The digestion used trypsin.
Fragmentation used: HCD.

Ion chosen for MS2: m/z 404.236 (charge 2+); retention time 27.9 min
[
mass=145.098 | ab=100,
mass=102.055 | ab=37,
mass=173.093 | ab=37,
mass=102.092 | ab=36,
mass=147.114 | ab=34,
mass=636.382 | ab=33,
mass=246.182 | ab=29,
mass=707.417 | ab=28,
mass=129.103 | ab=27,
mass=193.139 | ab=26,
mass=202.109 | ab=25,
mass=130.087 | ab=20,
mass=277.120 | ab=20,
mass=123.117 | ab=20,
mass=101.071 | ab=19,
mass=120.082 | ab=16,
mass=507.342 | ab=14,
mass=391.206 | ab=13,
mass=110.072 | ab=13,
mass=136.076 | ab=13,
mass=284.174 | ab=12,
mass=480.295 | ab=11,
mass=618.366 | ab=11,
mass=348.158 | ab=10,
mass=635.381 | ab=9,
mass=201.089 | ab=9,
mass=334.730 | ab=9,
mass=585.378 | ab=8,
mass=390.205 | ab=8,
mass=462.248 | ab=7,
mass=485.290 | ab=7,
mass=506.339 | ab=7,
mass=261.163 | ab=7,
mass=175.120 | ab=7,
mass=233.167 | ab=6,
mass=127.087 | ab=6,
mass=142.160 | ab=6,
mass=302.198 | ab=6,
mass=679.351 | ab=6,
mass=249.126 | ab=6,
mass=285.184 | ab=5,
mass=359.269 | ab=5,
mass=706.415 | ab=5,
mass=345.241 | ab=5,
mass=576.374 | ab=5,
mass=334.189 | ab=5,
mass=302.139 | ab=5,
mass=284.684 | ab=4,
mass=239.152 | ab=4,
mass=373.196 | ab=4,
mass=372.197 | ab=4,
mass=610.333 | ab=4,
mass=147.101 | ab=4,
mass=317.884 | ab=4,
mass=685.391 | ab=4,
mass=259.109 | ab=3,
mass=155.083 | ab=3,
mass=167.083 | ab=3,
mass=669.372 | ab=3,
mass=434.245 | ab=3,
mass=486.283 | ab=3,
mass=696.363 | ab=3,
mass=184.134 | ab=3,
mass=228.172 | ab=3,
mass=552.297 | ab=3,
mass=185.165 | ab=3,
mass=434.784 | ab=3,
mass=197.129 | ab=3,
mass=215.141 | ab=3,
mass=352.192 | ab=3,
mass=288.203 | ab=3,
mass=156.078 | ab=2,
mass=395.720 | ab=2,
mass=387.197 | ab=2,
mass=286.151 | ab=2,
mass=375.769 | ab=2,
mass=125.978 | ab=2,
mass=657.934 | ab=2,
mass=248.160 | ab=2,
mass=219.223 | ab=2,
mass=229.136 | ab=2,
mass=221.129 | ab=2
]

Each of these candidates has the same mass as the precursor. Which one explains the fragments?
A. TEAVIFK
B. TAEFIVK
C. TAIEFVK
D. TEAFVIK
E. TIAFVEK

B (TAEFIVK).

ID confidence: near certain
Peak assignments:
- a2, 145.10
- imm(E), 102.06
- b2, 173.09
- y1, 147.11
- y2, 246.18
- y1-H2O, 129.10
- y1-NH3, 130.09
- imm(F), 120.08
- y5-NH3, 618.37
- internal AEF, 348.16
- y5, 635.38
- internal EFI, 390.21
- y4, 506.34
- y3, 359.27
- y6, 706.42
- b3, 302.14
- internal EFI-H2O, 372.20
- b2-H2O, 155.08
- y2-H2O, 228.17
- p-NH3++, 395.72